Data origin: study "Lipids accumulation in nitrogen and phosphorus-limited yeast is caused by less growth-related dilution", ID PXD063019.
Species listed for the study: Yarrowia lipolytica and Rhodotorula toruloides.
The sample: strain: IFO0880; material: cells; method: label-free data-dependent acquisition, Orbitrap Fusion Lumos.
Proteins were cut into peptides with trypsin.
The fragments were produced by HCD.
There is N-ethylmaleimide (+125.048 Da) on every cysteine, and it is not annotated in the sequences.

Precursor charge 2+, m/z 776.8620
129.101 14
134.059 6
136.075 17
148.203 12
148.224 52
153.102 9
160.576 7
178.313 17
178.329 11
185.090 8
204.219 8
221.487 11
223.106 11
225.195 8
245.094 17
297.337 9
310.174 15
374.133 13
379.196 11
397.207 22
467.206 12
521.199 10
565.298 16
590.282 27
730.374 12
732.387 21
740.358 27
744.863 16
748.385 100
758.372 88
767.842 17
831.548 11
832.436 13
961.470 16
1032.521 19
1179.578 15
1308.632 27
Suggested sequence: PM(+15.99)EFAEGTDVELAK - good
Error: -2.1 ppm
Share of listed intensity explained: 40%
Backbone bonds with an ion: 5 of 13
Protein: BY PROTMAP: gi|472585471|gb|EMS23025.1| acetyltransferase GNAT family [Rhodosporidium toruloides NP11] gi|647399415|emb|CDR44166.1| RHTO0S09e00760g1_1 [Rhodosporidium toruloides] (FGENESH: predicted gene_11.304, A0A0K3CMN7)
Location: 510-523
Organism: Rhodotorula toruloides
Order not shown by the fragments: P1-M2, G7-K14
Peak assignments: {"y1-H2O+": 129.101, "b2+": 245.094, "b3+": 374.133, "b4+": 521.199, "y11++": 590.282, "precursor-CH4SO++": 744.863, "y7-NH3+": 758.372, "precursor-H2O++": 767.842, "y8+": 832.436, "y9+": 961.470, "y10+": 1032.521, "y11+": 1179.578, "y12+": 1308.632}